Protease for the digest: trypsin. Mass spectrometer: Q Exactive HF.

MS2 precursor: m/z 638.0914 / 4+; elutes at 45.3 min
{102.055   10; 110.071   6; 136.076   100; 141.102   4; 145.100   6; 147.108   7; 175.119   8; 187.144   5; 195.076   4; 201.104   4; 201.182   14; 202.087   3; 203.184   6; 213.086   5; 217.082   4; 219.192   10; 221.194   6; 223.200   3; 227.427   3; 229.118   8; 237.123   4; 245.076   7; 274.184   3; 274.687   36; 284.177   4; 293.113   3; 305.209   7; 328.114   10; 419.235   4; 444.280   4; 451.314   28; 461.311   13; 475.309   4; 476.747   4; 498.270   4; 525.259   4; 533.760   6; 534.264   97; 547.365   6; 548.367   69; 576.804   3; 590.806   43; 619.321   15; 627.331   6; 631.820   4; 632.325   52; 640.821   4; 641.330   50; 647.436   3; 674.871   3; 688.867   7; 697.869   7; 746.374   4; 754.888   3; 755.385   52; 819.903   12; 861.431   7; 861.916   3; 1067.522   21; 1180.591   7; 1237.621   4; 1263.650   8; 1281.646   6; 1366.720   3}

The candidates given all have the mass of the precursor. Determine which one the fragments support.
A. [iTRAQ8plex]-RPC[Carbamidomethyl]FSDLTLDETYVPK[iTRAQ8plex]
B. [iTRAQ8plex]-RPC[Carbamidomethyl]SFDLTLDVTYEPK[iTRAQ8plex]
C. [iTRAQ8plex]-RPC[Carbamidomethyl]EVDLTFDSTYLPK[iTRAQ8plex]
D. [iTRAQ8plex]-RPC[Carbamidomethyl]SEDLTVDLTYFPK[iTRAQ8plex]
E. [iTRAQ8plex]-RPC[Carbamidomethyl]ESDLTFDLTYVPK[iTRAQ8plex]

Selected: A, [iTRAQ8plex]-RPC[Carbamidomethyl]FSDLTLDETYVPK[iTRAQ8plex]. b and y ion matches: 15 for A, 13 for B, 4 for C, 7 for D and 9 for E.

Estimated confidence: confident, 99%
Marked peaks:
  102.055 imm. E
  136.076 imm. Y
  217.082 int(DE-CO)
  229.118 int(DL)
  245.076 int(DE)
  274.687 y(2)++
  305.209 tag ion
  451.314 y(1)
  461.311 b(1)
  476.747 b(5)++
  525.259 b(6)-H2O++
  534.264 b(6)++
  548.367 y(2)
  590.806 b(7)++
  632.325 b(8)-H2O++
  641.330 b(8)++
  647.436 y(3)
  688.867 b(9)-H2O++
  697.869 b(9)++
  746.374 b(10)-H2O++
  755.385 b(10)++
  819.903 b(11)++
  861.431 b(12)-H2O++
  861.916 b(12)-NH3++
  1067.522 b(6)
  1180.591 b(7)
  1263.650 b(8)-H2O
  1281.646 b(8)